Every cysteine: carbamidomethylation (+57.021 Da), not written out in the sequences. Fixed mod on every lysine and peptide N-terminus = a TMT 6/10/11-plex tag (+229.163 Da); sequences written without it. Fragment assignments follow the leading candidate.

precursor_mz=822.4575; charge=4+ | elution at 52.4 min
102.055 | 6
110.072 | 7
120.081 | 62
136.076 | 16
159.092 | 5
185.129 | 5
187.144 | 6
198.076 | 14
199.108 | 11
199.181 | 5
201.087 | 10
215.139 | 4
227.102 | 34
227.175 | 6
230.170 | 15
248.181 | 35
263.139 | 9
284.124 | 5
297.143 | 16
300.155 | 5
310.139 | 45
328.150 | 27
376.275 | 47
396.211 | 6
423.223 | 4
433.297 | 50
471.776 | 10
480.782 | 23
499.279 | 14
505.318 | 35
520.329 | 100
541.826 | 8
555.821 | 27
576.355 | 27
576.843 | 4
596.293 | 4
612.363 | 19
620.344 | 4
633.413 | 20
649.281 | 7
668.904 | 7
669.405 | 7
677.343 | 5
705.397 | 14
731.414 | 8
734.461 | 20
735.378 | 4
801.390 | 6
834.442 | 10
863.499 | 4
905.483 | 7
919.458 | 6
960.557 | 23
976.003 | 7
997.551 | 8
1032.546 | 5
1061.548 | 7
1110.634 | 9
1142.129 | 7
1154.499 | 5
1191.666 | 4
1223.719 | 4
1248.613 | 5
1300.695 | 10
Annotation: 376.275 y1 +K, 505.318 y2 +E, 576.355 y3 +A, 705.397 y4 +E, 834.442 y5 +E, 905.483 y6 +A, 1300.695 y10, 919.458 y15++, 976.003 y16++ +I, 1032.546 y17++ +L, 997.551 b9, 1110.634 b10 +L, 1223.719 b11 +L, 1142.129 b21++, 1191.666 b22++ +V, 300.155 int VAE, 102.055 Imm-E, 110.072 Imm-H, 230.170 intact tag
Sequences that fit:
  AGLPTDAAALLLIEVDGHPAQVAEEAEK [high, 99%]
Molecular formula: C140[13C]8H242N34[15N]2O47; Monoisotopic mass: 3285.7862 Da; Error: +4.5 ppm; Intensity explained: 25%; Bond coverage: 13 of 27; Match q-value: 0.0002; Protein: FAD-binding protein (DQK91_10490, A0A6P1ZFW2); Protein positions: 267-294; Taxon: Oceanidesulfovibrio marinus; Neutral mass: 3285.801 Da

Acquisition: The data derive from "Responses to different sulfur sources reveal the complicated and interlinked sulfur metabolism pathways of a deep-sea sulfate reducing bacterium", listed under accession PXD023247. The specimen is from Oceanidesulfovibrio marinus. Recorded for this sample: run type: fraction series; strain: CS1; material: cells. Proteins were cut into peptides with trypsin. Setup: Q Exactive Plus, HCD.